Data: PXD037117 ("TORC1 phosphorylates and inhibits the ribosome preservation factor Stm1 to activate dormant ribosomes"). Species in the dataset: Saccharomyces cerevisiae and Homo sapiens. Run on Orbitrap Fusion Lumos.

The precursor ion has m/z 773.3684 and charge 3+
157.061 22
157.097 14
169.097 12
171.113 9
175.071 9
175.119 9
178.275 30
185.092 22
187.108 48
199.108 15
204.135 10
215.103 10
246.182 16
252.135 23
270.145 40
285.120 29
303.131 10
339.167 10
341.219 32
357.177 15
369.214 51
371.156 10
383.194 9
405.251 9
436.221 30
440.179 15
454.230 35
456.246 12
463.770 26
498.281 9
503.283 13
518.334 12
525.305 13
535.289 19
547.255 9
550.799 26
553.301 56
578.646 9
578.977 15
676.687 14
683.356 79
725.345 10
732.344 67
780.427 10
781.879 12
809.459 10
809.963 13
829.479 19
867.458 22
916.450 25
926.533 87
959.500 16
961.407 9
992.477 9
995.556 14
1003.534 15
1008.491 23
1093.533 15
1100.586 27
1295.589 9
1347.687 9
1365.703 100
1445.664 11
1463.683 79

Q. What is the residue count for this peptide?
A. A total of 22 residues.

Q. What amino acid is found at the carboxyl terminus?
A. K, lysine.

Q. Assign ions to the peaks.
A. 246.182 [y2], 503.283 [y4], 829.479 [y7], 926.533 [y8], 463.770 [y8++], 1093.533 [y9], 1295.589 [y11], 1463.683 [y13], 732.344 [y13++], 781.879 [y14++], 916.450 [y17++], 1008.491 [y19++], 175.071 [b2], 303.131 [b3], 995.556 [y9-H3PO4], 498.281 [y9-H3PO4++], 1365.703 [y13-H3PO4], 1445.664 [y13-H2O], 683.356 [y13-H3PO4++], 867.458 [y17-H3PO4++], 959.500 [y19-H3PO4++], 157.061 [b2-H2O], 285.120 [b3-H2O], 157.097 [PS-CO internal], 169.097 [PA internal], 171.113 [AV internal], 185.092 [PS internal], 199.108 [PT internal], 252.135 [PTA-H2O internal], 270.145 [PTA internal], 339.167 [QEV-H2O internal], 357.177 [QEV internal], 369.214 [PTAV internal], 371.156 [PASD internal], 383.194 [PSPT internal], 454.230 [PSPTA internal], 553.301 [PSPTAV internal]

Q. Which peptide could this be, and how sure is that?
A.
1) SSQPSPTAVPASDS[+79.9663]PPTKQEVK 0.99

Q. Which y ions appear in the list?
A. y2, y4, y7, y8, y9, y11, y13, y14, y17 and y19.

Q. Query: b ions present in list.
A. b2 and b3.

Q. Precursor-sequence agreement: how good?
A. The mass error is -0.2 ppm, as the calculated m/z is 773.3686.

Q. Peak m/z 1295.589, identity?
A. Ion: y11. m/z: 1295.589. Corresponds to the last 11 residues (SDSPPTKQEVK), charge 1+.